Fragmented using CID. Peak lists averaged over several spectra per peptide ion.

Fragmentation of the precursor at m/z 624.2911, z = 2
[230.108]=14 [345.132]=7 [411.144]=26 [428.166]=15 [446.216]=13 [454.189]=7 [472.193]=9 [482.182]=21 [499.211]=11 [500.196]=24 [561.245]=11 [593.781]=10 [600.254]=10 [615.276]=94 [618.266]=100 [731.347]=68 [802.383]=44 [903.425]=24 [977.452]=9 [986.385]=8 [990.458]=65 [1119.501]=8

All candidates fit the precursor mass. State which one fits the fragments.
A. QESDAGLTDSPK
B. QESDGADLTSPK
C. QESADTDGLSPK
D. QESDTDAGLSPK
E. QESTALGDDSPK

QESTALGDDSPK, option E. Matched b and y ions: 6 for A, 4 for B, 4 for C, 4 for D and 8 for E.

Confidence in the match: high
Peak identities: 230.108: a2 | 345.132: b3 | 428.166: b4-H2O | 446.216: y4 | 499.211: b5-H2O | 500.196: b5-NH3 | 561.245: y5 | 600.254: y6-H2O | 615.276: p-H2O(2+) | 618.266: y6 | 731.347: y7 | 802.383: y8 | 903.425: y9 | 986.385: b10-H2O | 990.458: y10 | 1119.501: y11